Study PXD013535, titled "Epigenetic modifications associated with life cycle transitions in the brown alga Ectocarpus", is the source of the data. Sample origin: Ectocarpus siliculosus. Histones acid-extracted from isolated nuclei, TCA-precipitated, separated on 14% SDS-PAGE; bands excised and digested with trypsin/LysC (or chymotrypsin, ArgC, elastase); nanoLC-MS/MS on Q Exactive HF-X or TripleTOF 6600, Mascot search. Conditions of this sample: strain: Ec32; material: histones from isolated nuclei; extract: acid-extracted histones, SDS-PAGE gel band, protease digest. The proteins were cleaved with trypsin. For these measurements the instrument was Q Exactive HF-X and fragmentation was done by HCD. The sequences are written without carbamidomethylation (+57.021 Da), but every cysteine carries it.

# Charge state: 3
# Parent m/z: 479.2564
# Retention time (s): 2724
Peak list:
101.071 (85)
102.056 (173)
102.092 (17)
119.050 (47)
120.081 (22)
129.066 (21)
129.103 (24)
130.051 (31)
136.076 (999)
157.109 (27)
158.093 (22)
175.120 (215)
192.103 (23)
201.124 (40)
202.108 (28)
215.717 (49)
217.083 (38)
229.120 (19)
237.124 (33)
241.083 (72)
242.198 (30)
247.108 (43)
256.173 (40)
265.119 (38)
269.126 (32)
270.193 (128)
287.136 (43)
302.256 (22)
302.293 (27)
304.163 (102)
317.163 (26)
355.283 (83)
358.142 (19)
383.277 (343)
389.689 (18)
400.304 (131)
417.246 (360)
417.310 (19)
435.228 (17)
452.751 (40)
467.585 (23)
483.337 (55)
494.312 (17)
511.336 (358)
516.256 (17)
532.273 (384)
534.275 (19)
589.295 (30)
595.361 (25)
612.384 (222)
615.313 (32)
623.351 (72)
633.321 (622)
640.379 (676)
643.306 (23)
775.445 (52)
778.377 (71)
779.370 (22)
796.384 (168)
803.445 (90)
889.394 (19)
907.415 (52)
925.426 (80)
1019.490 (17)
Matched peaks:
175.120  y1+
304.163  y2+
417.246  y3+
532.273  y4+
633.321  y5+
317.163  y5++
796.384  y6+
925.426  y7+
270.193  b2+
383.277  b3+
511.336  b4+
256.173  b4++
640.379  b5+
803.445  b6+
452.751  b7++
157.109  y1-H2O+
158.093  y1-NH3+
287.136  y2-NH3+
615.313  y5-H2O+
778.377  y6-H2O+
389.689  y6-H2O++
907.415  y7-H2O+
494.312  b4-NH3+
623.351  b5-NH3+
242.198  a2+
355.283  a3+
612.384  a5+
775.445  a6+
201.124  internal DI-CO
217.083  internal TD
229.120  internal DI
237.124  internal YT-CO
247.108  internal YT-H2O
265.119  internal YT
101.071  Q immonium
102.056  E immonium
136.076  Y immonium
Match: RLLQEYTDIER
Estimated confidence: very strong
Mods: none | Molecular formula: C62H102N18O21 | Cleavages seen: 9 of 10 | Protein's organism: Ectocarpus siliculosus | Residues whose order the peaks leave open: R1-L2